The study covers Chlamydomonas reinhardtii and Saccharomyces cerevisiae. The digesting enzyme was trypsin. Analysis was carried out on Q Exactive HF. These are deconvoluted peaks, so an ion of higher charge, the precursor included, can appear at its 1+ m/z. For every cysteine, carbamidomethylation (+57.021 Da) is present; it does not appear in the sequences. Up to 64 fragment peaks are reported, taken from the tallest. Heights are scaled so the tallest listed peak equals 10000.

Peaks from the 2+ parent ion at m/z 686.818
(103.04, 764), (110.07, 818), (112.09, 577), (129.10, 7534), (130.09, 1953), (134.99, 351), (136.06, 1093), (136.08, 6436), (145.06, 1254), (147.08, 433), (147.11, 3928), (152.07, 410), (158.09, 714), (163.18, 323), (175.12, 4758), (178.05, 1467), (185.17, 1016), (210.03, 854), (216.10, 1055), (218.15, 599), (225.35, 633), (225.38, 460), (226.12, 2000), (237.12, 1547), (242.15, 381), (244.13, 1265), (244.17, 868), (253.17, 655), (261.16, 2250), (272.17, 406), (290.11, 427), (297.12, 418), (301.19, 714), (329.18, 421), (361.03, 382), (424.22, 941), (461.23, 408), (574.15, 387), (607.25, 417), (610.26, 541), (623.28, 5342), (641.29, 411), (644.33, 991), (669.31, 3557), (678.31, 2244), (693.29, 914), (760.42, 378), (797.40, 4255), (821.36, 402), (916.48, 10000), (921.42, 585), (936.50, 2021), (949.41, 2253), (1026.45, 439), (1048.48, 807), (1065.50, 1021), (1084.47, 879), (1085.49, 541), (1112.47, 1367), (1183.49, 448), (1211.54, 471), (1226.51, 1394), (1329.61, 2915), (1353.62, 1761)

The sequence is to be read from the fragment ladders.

Precursor m/z = 686.818, charge = 2+, neutral mass = 1371.621 Da.

The y ions, taken from the C-terminus, build up from water plus a proton (19.018):
y1 147.11: +128.09 = K
y2 261.16: +114.05 = N
y3 424.22: +163.06 = Y
y 1065.50: +641.28 = a stretch that the mass alone does not identify
Delta (MH+ - last y): 307.13 = a stretch that the mass alone does not identify

b series | from N-terminus | start H+ (1.007):
b 145.06: +144.05 = perhaps G + S (order unknown)
b 693.29: +548.23 = a stretch that the mass alone does not identify
b 821.36: +128.07 = Q
b 949.41: +128.05 = Q
b 1112.47: +163.06 = Y
b 1226.51: +114.04 = N
MH+ less water exceeds the last b ion by 128.11, corresponding to K

Given the precursor mass, the b ion at 145.06 and the y ion at 1065.50 break bonds that are 163.08 apart: Y
Given the precursor mass, the b ion at 693.29 and the y ion at 1065.50 break bonds that are 385.15 apart: a stretch that the mass alone does not identify

Result: [144.05]Y[385.15]QQYNK, incomplete where a mass is shown.

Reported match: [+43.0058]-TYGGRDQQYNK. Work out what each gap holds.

The gap of 144.05 is [+43.0058]-T, calculated 144.053.
The gap of 385.15 is GGRD, calculated 385.171.
Its calculated mass is 1371.617 Da, and the precursor gives 1371.621.

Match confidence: 90%
Annotated peaks: {"112.09": "imm(R-NH3)", "129.10": "y1-H2O", "130.09": "y1-NH3", "136.08": "imm(Y)", "145.06": "b1", "147.11": "y1", "244.13": "y2-NH3", "261.16": "y2", "290.11": "b2-H2O", "424.22": "y3", "678.31": "precursor-NH3++", "693.29": "b6", "821.36": "b7", "921.42": "a8", "949.41": "b8", "1048.48": "y9-NH3", "1065.50": "y9", "1112.47": "b9", "1211.54": "y10-NH3", "1226.51": "b10"}